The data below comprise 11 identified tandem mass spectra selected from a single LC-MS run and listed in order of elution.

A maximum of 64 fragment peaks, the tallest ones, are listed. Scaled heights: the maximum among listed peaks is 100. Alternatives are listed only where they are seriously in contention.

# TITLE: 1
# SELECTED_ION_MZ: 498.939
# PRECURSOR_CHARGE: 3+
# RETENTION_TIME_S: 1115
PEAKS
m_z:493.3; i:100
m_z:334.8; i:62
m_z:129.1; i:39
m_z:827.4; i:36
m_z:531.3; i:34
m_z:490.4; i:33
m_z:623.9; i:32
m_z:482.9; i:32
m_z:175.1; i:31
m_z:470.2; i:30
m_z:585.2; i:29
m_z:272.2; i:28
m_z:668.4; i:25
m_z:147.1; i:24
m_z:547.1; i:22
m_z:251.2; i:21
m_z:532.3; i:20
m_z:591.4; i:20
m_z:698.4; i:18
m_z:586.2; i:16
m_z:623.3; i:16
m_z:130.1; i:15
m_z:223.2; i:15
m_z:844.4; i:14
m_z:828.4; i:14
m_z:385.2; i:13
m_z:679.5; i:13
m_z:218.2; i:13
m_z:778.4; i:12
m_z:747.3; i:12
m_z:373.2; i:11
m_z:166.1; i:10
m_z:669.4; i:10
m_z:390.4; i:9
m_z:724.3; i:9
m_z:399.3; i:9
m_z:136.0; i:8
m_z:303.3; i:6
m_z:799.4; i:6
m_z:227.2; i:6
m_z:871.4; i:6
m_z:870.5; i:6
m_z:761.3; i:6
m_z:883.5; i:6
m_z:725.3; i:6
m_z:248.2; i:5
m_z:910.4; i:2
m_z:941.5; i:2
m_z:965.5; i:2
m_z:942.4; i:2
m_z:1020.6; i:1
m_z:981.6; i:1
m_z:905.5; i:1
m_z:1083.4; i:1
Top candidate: AREVELEHEVKR (confident, 99%)
Modifications: none
Elemental formula: C63H107N21O21
Backbone bonds with an ion: 7 of 11
Identified fragments:
m/z 175.1: y1
m/z 303.3: y2
m/z 334.8: y5++
m/z 385.2: y3-NH3
m/z 390.4: y6-H2O++
m/z 399.3: y6++
m/z 482.9: b8++
m/z 493.3: precursor-H2O+++
m/z 531.3: y4
m/z 547.1: b9++
m/z 585.2: b5
m/z 668.4: y5
m/z 669.4: y5 isotope
m/z 698.4: b6
m/z 799.4: a7
m/z 827.4: b7
m/z 828.4: b7 isotope

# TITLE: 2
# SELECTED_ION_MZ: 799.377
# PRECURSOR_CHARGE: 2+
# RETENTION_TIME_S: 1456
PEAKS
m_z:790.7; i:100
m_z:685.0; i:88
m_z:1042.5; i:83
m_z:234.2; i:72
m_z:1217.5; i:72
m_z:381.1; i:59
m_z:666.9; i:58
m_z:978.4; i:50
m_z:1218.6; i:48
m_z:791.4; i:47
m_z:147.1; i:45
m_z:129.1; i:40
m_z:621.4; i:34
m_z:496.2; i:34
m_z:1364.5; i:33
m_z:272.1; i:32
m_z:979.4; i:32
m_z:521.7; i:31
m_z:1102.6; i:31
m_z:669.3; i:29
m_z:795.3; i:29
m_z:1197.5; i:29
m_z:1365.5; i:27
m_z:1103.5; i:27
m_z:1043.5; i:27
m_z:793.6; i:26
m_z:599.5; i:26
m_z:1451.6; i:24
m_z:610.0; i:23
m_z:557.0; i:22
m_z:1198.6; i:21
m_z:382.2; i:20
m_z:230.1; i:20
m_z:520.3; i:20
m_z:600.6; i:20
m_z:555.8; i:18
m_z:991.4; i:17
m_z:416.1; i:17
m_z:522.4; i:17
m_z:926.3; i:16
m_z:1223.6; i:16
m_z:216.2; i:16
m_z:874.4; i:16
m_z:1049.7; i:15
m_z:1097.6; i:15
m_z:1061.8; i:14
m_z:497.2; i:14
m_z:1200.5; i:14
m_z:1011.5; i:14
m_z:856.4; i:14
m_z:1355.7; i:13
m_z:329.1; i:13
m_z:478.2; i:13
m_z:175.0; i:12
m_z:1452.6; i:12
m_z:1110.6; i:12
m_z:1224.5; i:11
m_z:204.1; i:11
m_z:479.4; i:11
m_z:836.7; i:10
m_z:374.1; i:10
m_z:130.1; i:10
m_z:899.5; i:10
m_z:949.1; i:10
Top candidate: NDVSRENSTVDFSK (confident, 99%)
Modifications: none
Elemental formula: C65H104N20O27
Backbone bonds with an ion: 7 of 13
Identified fragments:
m/z 129.1: y1-H2O
m/z 147.1: y1
m/z 216.2: y2-H2O
m/z 230.1: b2
m/z 234.2: y2
m/z 329.1: b3
m/z 381.1: y3
m/z 382.2: y3 isotope
m/z 416.1: b4
m/z 478.2: y4-H2O
m/z 496.2: y4
m/z 497.2: y4 isotope
m/z 685.0: y12++
m/z 790.7: precursor-H2O++
m/z 874.4: a8
m/z 1102.6: b10
m/z 1103.5: b10 isotope
m/z 1200.5: b11-NH3
m/z 1217.5: b11
m/z 1218.6: b11 isotope
m/z 1364.5: b12
m/z 1365.5: b12 isotope
m/z 1451.6: b13
m/z 1452.6: b13 isotope

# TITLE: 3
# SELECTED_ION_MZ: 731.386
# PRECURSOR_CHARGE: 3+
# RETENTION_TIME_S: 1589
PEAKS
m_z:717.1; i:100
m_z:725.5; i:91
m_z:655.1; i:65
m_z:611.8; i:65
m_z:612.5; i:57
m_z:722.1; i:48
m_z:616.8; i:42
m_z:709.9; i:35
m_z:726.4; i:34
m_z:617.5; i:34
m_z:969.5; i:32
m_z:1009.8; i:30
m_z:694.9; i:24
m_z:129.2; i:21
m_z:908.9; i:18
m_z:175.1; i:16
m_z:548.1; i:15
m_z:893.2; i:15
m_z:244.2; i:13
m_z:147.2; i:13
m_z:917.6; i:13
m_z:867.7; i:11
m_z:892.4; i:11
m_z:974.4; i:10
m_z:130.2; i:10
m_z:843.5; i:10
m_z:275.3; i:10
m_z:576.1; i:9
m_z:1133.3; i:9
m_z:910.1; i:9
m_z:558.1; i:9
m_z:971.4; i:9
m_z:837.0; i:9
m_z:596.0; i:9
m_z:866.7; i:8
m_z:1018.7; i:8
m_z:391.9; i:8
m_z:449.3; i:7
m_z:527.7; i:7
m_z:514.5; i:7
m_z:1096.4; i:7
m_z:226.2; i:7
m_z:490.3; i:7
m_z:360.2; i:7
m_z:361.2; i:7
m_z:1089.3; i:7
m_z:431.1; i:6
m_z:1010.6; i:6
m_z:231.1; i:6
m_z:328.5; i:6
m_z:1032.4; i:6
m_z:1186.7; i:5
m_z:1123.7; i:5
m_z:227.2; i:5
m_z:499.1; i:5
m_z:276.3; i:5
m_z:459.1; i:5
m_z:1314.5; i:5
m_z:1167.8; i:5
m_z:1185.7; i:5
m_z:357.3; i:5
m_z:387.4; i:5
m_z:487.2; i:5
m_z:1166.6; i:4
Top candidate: TEEVRASPVPGPGTPTRTPSR (confident, 99%)
Modifications: none
Elemental formula: C92H154N30O32
Backbone bonds with an ion: 8 of 20
Identified fragments:
m/z 175.1: y1
m/z 231.1: b2
m/z 244.2: y2-H2O
m/z 357.3: y10+++
m/z 360.2: b3
m/z 387.4: b7++
m/z 459.1: b4
m/z 611.8: y18+++
m/z 612.5: y12++
m/z 655.1: y19+++
m/z 717.1: y6
m/z 725.5: precursor-H2O+++
m/z 867.7: y17++
m/z 969.5: b9
m/z 1009.8: b20++
m/z 1123.7: b11

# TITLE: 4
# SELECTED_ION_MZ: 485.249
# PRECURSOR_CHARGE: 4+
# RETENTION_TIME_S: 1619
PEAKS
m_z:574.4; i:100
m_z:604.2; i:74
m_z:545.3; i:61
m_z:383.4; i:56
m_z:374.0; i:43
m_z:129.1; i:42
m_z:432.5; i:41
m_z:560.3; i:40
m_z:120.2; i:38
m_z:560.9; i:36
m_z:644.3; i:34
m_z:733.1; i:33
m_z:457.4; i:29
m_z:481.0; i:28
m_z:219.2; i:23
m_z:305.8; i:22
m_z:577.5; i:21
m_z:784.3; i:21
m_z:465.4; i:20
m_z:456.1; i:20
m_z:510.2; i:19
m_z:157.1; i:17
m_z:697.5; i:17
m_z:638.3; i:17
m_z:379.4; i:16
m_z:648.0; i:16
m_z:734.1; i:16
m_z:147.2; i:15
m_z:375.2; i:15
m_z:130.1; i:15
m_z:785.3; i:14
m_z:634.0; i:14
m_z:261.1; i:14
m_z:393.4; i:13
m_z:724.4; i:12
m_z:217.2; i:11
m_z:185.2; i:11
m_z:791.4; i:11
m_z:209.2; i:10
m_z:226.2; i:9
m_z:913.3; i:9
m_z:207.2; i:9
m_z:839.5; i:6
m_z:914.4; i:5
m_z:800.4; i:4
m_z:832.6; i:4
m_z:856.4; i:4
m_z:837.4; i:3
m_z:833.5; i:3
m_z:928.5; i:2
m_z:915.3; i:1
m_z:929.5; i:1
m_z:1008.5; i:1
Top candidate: GATDRHFAGPHFVAVNNK (confident, 99%)
Modifications: none
Elemental formula: C86H128N28O24
Backbone bonds with an ion: 12 of 17
Identified fragments:
m/z 120.2: imm F
m/z 129.1: b2
m/z 147.2: y1
m/z 261.1: y2
m/z 383.4: b11+++
m/z 393.4: b7++
m/z 432.5: b12+++
m/z 457.4: b9++ or y4-NH3
m/z 481.0: precursor-H2O++++
m/z 545.3: y5
m/z 560.3: b16+++
m/z 574.4: b11++
m/z 577.5: y11++
m/z 604.2: y16+++
m/z 638.3: b6
m/z 644.3: y6
m/z 648.0: b12++
m/z 697.5: b13++
m/z 733.1: b14++
m/z 791.4: y7
m/z 856.4: b8
m/z 913.3: b9
m/z 914.4: b9 isotope
m/z 928.5: y8
m/z 929.5: y8 isotope

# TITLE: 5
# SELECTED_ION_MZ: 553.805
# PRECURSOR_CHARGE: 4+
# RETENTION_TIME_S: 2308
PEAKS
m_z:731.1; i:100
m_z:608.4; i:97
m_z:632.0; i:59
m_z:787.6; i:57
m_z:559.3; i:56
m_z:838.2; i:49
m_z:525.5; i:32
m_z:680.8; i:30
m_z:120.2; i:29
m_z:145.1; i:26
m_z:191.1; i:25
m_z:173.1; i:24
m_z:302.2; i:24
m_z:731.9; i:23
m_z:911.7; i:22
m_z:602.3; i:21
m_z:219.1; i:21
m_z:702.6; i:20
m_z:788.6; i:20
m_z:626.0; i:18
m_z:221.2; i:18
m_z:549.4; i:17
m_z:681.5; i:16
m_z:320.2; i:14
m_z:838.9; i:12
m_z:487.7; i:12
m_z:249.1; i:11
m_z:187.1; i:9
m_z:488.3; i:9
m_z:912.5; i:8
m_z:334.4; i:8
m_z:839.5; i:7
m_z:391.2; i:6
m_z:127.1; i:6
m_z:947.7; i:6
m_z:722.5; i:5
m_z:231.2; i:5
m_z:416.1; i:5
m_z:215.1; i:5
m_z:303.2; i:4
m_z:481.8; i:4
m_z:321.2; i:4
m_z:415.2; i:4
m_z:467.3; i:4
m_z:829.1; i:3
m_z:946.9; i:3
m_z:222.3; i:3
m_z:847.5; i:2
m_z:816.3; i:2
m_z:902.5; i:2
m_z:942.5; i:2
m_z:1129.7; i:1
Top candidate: ATFAFTLGSAHTPGRPPRVTK (fairly confident, 90%)
Modifications: none
Elemental formula: C100H158N30O27
Backbone bonds with an ion: 8 of 20
Identified fragments:
m/z 120.2: imm F
m/z 145.1: a2
m/z 173.1: b2
m/z 231.2: y2-NH3
m/z 302.2: b3-H2O
m/z 320.2: b3
m/z 391.2: b4
m/z 416.1: y11+++
m/z 487.7: y14+++
m/z 525.5: y15+++
m/z 549.4: precursor-H2O++++
m/z 559.3: y16+++
m/z 608.4: y17+++
m/z 632.0: y18+++
m/z 680.8: b14++ or y19+++
m/z 702.6: y13++
m/z 731.1: y14++
m/z 787.6: y15++
m/z 829.1: y16-H2O++
m/z 838.2: y16++
m/z 902.5: y17-H2O++
m/z 911.7: y17++
m/z 946.9: y18++

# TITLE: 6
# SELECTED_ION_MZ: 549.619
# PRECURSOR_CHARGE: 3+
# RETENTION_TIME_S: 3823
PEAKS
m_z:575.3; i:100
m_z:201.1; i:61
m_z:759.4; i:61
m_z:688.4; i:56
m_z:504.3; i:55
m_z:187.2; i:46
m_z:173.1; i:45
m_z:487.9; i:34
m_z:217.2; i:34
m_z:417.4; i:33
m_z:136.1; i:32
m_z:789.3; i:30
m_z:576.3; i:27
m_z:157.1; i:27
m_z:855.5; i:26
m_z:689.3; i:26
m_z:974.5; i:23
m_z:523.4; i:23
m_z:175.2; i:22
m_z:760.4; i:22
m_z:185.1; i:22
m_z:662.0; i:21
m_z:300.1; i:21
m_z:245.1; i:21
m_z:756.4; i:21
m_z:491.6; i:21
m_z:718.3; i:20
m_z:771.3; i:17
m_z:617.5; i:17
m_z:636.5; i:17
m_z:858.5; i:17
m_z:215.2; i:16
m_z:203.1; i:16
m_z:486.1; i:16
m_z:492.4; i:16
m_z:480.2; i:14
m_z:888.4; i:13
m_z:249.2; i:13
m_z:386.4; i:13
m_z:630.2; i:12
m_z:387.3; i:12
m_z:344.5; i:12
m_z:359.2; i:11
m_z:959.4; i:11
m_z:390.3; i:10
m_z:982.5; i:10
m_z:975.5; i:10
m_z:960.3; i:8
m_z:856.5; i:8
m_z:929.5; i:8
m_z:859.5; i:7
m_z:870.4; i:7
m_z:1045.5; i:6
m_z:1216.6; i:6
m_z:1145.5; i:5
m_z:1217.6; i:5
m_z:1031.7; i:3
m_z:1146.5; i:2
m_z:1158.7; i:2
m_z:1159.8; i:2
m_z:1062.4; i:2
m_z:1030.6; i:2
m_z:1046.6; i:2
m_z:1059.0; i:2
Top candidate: AEVMADTAVALASGNVK (confident, 99%)
Modifications: none
Elemental formula: C69H119N19O25S
Backbone bonds with an ion: 12 of 16
Identified fragments:
m/z 173.1: a2
m/z 201.1: b2
m/z 300.1: b3
m/z 417.4: y4
m/z 480.2: b10++
m/z 504.3: y5
m/z 575.3: y6
m/z 576.3: y6 isotope
m/z 688.4: y7
m/z 689.3: y7 isotope
m/z 718.3: b7
m/z 759.4: y8
m/z 760.4: y8 isotope
m/z 771.3: b8-H2O
m/z 789.3: b8
m/z 858.5: y9
m/z 859.5: y9 isotope
m/z 870.4: b9-H2O
m/z 888.4: b9
m/z 929.5: y10
m/z 959.4: b10
m/z 960.3: b10 isotope
m/z 1030.6: y11
m/z 1145.5: y12
m/z 1146.5: y12 isotope
m/z 1216.6: y13
m/z 1217.6: y13 isotope

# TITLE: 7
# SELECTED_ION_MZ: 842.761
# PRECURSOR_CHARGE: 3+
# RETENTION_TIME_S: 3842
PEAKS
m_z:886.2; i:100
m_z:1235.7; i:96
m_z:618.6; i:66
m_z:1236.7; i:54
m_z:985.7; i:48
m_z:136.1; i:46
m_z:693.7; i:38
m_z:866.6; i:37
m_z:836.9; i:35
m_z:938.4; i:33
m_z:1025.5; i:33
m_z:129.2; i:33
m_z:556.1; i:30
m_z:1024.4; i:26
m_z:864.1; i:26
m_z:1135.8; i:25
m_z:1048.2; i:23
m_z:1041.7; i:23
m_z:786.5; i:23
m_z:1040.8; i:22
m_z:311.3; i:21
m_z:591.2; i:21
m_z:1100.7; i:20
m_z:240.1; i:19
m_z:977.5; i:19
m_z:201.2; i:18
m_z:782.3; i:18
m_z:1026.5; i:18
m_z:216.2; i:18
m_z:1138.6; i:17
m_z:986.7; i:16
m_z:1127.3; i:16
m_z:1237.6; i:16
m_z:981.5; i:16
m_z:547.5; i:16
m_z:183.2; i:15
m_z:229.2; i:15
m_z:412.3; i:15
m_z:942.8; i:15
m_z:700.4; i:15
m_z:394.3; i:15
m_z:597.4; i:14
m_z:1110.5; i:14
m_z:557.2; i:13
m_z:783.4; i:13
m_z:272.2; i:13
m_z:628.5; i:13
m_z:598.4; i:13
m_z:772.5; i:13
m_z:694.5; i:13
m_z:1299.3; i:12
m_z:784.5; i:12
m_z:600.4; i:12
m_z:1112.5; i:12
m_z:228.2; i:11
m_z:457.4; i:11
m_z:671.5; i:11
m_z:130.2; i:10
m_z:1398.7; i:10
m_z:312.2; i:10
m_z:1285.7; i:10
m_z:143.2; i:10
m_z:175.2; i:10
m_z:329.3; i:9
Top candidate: QQATQGWINTYPLSSGMSTISKK (fairly confident, 90%)
Modifications: none
Elemental formula: C110H176N30O36S
Backbone bonds with an ion: 9 of 22
Identified fragments:
m/z 129.2: y1-H2O or b2++
m/z 136.1: imm Y
m/z 229.2: a2
m/z 240.1: b2-NH3
m/z 457.4: y4-H2O or b8++
m/z 618.6: y12++
m/z 782.3: b7-H2O
m/z 836.9: precursor-H2O+++
m/z 864.1: y16++
m/z 866.6: b16++
m/z 938.4: y9
m/z 985.7: y18++
m/z 1025.5: y10
m/z 1110.5: b10-H2O
m/z 1135.8: y21++
m/z 1138.6: y11
m/z 1235.7: y12
m/z 1236.7: y12 isotope
m/z 1398.7: y13

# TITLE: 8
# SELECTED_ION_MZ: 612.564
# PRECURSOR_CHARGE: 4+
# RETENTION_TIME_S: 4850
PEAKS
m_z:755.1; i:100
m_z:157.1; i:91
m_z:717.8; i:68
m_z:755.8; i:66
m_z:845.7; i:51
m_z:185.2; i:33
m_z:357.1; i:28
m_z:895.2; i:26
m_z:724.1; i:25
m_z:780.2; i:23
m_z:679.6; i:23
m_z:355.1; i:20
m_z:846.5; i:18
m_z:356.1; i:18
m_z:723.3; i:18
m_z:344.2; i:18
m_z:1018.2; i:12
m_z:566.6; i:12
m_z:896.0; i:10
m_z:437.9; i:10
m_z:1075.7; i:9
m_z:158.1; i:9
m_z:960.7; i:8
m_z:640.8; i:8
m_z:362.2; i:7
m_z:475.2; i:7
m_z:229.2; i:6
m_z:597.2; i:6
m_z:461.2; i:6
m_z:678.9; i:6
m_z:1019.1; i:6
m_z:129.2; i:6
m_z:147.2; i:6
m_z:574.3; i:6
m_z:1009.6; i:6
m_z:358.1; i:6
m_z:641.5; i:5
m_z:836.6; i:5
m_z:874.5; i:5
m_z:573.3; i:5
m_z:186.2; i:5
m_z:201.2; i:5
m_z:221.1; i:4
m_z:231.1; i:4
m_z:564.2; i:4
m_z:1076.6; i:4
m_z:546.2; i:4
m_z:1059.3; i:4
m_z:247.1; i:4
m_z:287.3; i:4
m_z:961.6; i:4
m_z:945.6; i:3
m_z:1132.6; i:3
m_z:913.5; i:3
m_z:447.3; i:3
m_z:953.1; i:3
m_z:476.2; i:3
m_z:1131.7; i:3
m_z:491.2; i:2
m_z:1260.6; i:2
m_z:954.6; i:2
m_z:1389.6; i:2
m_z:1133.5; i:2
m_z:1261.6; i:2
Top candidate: AILDDMVMLGKESGLHSFEQVK (confident, 99%)
Modifications: none
Elemental formula: C107H175N27O34S2
Backbone bonds with an ion: 13 of 21
Identified fragments:
m/z 129.2: y1-H2O
m/z 147.2: y1
m/z 157.1: a2
m/z 185.2: b2
m/z 229.2: y2-NH3
m/z 357.1: y3-NH3
m/z 358.1: y3-NH3 isotope
m/z 437.9: y7++
m/z 566.6: y10++
m/z 597.2: y16+++
m/z 640.8: y17+++
m/z 717.8: y19+++
m/z 723.3: y13++
m/z 755.1: y20+++
m/z 780.2: y14++
m/z 845.7: y15++
m/z 874.5: y7
m/z 895.2: y16++
m/z 960.7: y17++
m/z 1018.2: y18++
m/z 1059.3: b10
m/z 1075.7: y19++
m/z 1131.7: y10
m/z 1260.6: y11
m/z 1261.6: y11 isotope

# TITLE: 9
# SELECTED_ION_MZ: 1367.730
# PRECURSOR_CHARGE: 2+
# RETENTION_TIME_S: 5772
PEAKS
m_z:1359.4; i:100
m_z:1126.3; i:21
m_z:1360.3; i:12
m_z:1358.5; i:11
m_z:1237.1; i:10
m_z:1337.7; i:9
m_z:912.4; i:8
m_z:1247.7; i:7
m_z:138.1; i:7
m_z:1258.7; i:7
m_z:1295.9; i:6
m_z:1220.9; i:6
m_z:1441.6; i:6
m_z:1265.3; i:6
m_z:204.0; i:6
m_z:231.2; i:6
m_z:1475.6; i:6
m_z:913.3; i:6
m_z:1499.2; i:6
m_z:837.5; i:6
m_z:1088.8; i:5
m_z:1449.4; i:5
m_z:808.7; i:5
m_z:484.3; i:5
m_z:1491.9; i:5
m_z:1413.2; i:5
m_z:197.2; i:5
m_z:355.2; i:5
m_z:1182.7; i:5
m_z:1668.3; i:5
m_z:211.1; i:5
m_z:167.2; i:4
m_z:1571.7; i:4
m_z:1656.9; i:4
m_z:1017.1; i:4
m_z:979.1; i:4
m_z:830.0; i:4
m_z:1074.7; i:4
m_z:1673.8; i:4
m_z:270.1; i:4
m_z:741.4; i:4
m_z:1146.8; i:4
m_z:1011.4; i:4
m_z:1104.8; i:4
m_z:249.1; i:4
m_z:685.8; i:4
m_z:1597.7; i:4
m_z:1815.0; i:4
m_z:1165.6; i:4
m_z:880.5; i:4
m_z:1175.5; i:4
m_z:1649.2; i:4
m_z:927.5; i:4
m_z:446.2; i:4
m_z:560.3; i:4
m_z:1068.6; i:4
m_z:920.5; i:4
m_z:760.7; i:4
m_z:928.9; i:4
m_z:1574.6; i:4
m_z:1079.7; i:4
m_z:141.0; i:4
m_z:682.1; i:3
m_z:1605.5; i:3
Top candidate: QLLEPEPIPLSKEADSWEIIEGLK (fairly confident, 90%)
Modifications: none
Elemental formula: C125H200N28O40
Backbone bonds with an ion: 5 of 23
Identified fragments:
m/z 355.2: b3
m/z 446.2: y4
m/z 484.3: b4
m/z 920.5: b8
m/z 1074.7: y9
m/z 1126.3: y20++
m/z 1358.5: precursor-H2O++
m/z 1815.0: y16

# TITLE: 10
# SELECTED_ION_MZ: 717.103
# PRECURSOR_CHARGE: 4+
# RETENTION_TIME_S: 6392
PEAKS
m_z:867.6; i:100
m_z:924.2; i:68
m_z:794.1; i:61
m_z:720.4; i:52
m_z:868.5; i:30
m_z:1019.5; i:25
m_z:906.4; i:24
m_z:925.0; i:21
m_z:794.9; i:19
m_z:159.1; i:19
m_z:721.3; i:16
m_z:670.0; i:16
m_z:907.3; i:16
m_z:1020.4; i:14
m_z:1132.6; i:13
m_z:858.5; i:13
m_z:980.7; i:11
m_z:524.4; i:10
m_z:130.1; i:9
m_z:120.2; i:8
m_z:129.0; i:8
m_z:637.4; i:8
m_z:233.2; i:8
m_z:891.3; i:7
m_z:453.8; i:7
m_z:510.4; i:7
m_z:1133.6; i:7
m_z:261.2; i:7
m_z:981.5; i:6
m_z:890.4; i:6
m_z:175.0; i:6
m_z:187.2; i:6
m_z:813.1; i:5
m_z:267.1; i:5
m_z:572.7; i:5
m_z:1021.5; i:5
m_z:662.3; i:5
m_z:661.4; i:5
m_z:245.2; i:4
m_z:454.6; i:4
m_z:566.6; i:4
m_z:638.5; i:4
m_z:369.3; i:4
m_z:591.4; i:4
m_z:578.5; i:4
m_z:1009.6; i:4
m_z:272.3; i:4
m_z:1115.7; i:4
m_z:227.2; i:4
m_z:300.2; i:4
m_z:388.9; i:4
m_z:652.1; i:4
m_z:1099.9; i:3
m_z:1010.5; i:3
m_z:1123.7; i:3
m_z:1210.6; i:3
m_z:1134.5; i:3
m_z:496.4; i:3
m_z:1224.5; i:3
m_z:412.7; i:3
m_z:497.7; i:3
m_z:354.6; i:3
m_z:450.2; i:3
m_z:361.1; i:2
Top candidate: KEDFAEWLLFFTNTENKDIYWR (confident, 99%)
Modifications: none
Elemental formula: C136H189N31O38
Backbone bonds with an ion: 11 of 21
Identified fragments:
m/z 120.2: imm F
m/z 159.1: imm W
m/z 187.2: b3++
m/z 453.8: b7++
m/z 510.4: b8++
m/z 524.4: y3
m/z 591.4: b5
m/z 637.4: y4
m/z 670.0: y10++
m/z 720.4: y11++ or b6
m/z 794.1: y12++
m/z 858.5: y13-H2O++
m/z 867.6: y13++
m/z 906.4: b7
m/z 907.3: b7 isotope
m/z 924.2: y14++
m/z 980.7: y15++
m/z 1019.5: b8
m/z 1020.4: b8 isotope
m/z 1123.7: y8
m/z 1132.6: b9
m/z 1133.6: b9 isotope
m/z 1224.5: y9

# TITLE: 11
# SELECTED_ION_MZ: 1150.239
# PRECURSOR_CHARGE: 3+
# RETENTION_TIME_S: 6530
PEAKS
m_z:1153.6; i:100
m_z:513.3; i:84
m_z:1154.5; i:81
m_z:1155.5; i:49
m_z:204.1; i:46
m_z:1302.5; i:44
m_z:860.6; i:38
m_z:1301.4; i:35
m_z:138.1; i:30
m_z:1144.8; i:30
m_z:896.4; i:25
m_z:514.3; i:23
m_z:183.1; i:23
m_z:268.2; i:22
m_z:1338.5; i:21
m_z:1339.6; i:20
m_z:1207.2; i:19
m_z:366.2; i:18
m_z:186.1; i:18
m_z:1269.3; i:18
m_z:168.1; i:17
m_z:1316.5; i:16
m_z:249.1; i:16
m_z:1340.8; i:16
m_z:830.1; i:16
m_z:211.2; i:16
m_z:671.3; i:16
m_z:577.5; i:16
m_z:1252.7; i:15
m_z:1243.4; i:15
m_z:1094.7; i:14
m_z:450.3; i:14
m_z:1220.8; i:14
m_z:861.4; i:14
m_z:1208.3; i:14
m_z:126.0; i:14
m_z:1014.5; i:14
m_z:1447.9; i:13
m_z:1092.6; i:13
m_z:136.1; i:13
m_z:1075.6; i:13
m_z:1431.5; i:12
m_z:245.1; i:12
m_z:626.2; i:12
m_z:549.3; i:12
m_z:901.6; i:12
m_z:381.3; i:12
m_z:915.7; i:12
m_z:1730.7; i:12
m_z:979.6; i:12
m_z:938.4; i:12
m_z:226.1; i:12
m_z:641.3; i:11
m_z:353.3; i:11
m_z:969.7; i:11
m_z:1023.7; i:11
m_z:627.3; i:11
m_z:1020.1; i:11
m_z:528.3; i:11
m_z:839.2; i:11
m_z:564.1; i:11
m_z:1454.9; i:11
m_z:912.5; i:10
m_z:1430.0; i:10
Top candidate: NEAENLEENEEPFIAPLGLSVPSDVELPPTAK (fairly confident, 90%)
Modifications: none
Elemental formula: C152H238N36O55
Backbone bonds with an ion: 9 of 31
Identified fragments:
m/z 226.1: b2-H2O
m/z 513.3: y5
m/z 514.3: y5 isotope
m/z 577.5: y11++
m/z 626.2: y6
m/z 671.3: b6
m/z 860.6: y17++
m/z 896.4: y18++
m/z 969.7: y9
m/z 1153.6: y11
m/z 1154.5: y11 isotope
m/z 1252.7: y12
m/z 1301.4: b11

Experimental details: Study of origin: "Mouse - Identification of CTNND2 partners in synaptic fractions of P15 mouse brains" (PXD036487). Source species: Mus musculus. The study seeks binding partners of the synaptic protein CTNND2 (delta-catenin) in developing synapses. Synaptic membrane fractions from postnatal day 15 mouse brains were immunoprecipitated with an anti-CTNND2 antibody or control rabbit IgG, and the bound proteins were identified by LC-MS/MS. Brain subcellular fractionation gave CHAPS-solubilised synaptic membranes; co-IP used anti-CTNND2 or IgG cross-linked to protein G magnetic beads; on-bead trypsin/LysC digestion; C18 StageTip desalting; LC-MS/MS on an Orbitrap Fusion. Sample conditions: strain: Swiss; material: brain synaptic membrane fraction; time: postnatal day 15. The digesting enzyme was trypsin. Fragmentation by HCD; spectra measured on Orbitrap Fusion. MS2 resolution: low (0.5 m/z tolerance).